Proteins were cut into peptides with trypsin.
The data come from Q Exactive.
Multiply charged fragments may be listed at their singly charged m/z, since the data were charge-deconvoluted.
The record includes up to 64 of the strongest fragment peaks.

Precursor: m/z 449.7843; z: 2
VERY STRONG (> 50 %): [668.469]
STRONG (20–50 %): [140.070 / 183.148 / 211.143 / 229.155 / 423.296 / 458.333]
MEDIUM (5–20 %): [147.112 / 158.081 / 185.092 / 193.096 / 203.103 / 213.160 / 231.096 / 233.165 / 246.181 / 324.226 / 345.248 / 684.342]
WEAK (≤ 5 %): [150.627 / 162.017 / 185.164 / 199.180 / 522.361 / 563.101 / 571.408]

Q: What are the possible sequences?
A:
* ETPIIVVK - 0.99

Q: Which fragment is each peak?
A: 147.11 [y1 +K], 246.18 [y2 +V], 345.25 [y3 +V], 458.33 [y4 +I], 668.47 [y6 +PI], 231.10 [b2 +ET], 229.16 [y2-NH3], 203.10 [a2], 183.15 [PI-CO internal], 185.16 [IV-CO internal], 211.14 [PI internal], 213.16 [IV internal], 324.23 [PII internal], 423.30 [PIIV internal], 522.36 [PIIVV internal]

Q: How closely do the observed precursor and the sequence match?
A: Since the calculated m/z is 449.7840, the error works out to +0.6 ppm.